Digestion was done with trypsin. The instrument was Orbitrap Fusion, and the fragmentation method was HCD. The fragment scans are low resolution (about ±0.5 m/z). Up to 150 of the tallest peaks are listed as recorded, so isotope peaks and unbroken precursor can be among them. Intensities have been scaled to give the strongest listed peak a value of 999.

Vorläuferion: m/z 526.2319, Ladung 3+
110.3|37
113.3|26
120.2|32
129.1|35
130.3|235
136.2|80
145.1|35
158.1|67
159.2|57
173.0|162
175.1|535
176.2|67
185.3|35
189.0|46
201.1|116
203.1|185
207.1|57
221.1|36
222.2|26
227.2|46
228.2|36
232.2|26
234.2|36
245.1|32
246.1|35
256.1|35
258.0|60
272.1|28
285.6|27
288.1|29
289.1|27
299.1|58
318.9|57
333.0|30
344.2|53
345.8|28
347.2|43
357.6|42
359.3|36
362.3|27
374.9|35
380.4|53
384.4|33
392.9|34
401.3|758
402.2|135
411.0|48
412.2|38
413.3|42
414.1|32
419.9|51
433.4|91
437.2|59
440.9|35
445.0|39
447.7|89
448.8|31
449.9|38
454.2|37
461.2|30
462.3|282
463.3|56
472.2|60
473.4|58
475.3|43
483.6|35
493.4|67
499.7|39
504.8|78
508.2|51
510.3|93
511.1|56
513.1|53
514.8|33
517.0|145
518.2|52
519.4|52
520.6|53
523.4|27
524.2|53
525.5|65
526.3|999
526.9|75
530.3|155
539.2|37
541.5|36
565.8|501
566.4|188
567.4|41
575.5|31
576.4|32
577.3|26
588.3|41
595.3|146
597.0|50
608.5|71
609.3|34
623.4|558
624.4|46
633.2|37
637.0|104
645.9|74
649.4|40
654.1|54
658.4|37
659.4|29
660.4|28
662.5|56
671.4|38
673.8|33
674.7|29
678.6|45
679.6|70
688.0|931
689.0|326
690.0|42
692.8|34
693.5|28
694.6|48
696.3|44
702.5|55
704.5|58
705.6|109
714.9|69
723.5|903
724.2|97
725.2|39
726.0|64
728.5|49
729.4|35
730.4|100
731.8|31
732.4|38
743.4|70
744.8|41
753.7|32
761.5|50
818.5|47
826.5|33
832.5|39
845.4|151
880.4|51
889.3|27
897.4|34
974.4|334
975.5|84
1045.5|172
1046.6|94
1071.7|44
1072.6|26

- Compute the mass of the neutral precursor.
  It comes to 1575.674 Da, via (m/z − 1.00728) × 3.

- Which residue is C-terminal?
  Arginine, written R.

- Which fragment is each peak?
  - y1, 175.1
- y3, 401.3
- y3^2+, 201.1
- y8^2+, 530.3
- y9^2+, 565.8
- y10^2+, 623.4
- y11^2+, 688.0
- y12^2+, 723.5
- b2, 203.1
- b5, 518.2
- y3 iso1, 402.2

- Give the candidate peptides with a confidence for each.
    MAEDAWNSRDPER | 0.99

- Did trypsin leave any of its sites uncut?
  It contains 1, located after R9.

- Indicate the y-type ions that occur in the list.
  y1, y3, y8, y9, y10, y11 and y12.